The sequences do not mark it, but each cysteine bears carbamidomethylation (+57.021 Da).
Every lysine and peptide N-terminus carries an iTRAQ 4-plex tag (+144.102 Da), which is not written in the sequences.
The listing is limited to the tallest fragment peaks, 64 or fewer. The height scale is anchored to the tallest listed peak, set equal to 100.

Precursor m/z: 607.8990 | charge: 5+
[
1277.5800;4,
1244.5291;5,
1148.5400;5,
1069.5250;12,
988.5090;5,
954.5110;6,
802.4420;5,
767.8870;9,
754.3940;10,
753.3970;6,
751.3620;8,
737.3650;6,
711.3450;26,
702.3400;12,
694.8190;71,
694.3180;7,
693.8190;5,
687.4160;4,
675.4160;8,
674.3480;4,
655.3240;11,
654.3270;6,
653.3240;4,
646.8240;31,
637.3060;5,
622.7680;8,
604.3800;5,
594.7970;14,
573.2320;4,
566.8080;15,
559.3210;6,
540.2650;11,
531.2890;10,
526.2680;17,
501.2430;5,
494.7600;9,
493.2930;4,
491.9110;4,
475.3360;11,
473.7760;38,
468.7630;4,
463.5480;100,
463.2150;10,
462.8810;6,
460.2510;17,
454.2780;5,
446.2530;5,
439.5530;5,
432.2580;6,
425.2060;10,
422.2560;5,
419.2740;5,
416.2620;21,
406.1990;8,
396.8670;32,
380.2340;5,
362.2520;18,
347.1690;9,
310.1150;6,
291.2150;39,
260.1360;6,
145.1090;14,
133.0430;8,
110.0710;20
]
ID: VNKECCHGDLLECADDRAELAK
Confidence: almost certain
Modified residues: only the fixed ones
Elemental formula: C116[13C]9H207N36[15N]3O42S3
Precursor mass error: -1.6 ppm
Backbone bonds with an ion: 18 of 21
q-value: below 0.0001
Protein match: Albumin (Alb, P07724)
Position in protein: 265-286
Order taken from the database: V1-E4
Peak annotations:
[
1277.5800;4 unassigned,
1244.5291;5 unassigned,
1148.5400;5 unassigned,
1069.5250;12 unassigned,
988.5090;5 unassigned,
954.5110;6 unassigned,
802.4420;5 unassigned,
767.8870;9 y12^2+,
754.3940;10 unassigned,
753.3970;6 unassigned,
751.3620;8 b10^2+,
737.3650;6 unassigned,
711.3450;26 y11^2+,
702.3400;12 y11-H2O^2+,
694.8190;71 b9^2+,
694.3180;7 unassigned,
693.8190;5 unassigned,
687.4160;4 unassigned,
675.4160;8 y5,
674.3480;4 unassigned,
655.3240;11 unassigned,
654.3270;6 unassigned,
653.3240;4 unassigned,
646.8240;31 y10^2+,
637.3060;5 b8^2+,
622.7680;8 unassigned,
604.3800;5 y4,
594.7970;14 unassigned,
573.2320;4 unassigned,
566.8080;15 y9^2+,
559.3210;6 unassigned,
540.2650;11 b6^2+,
531.2890;10 y8^2+,
526.2680;17 unassigned,
501.2430;5 b10^3+,
494.7600;9 unassigned,
493.2930;4 unassigned,
491.9110;4 unassigned,
475.3360;11 y3,
473.7760;38 y7^2+,
468.7630;4 unassigned,
463.5480;100 b9^3+,
463.2150;10 unassigned,
462.8810;6 unassigned,
460.2510;17 b5^2+,
454.2780;5 unassigned,
446.2530;5 unassigned,
439.5530;5 unassigned,
432.2580;6 unassigned,
425.2060;10 b8^3+,
422.2560;5 unassigned,
419.2740;5 unassigned,
416.2620;21 y6^2+,
406.1990;8 b7^3+,
396.8670;32 unassigned,
380.2340;5 b4^2+,
362.2520;18 y2,
347.1690;9 unassigned,
310.1150;6 internal HGD,
291.2150;39 y1,
260.1360;6 unassigned,
145.1090;14 tag ion,
133.0430;8 imm(C(cam)),
110.0710;20 imm(H)
]

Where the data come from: Source species: Mus musculus. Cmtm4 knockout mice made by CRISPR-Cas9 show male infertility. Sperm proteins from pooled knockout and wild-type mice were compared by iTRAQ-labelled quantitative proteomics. Recorded for this sample: material: sperm; itraq mix: Cmtm4 knockout and wild type. Protease for the digest: trypsin. Spectra from Q Exactive.